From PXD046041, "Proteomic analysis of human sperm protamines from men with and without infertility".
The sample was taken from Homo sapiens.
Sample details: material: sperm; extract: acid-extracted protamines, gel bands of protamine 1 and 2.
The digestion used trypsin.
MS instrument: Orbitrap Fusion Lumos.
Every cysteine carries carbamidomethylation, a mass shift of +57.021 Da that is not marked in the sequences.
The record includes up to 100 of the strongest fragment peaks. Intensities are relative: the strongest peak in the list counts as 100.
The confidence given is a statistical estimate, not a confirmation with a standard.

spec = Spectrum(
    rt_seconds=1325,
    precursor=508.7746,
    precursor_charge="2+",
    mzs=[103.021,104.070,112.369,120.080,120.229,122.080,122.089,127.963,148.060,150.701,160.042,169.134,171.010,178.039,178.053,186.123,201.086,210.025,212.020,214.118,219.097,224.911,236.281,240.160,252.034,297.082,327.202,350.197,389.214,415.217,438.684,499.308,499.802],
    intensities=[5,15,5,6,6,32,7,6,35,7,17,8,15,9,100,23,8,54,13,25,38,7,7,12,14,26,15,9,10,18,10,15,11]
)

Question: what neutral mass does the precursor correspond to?
The calculation (m/z − 1.00728) × 2 returns 1015.535 Da.

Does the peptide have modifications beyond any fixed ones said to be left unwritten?
Negative.

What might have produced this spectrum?
NVIFQPVAE
Posterior probability: 99%

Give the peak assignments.
y1 = 148.060; y2 = 219.097; y4 = 415.217; b2 = 214.118; b3 = 327.202; y2-H2O = 201.086; a2 = 186.123; int IFQ = 389.214; F immonium = 120.080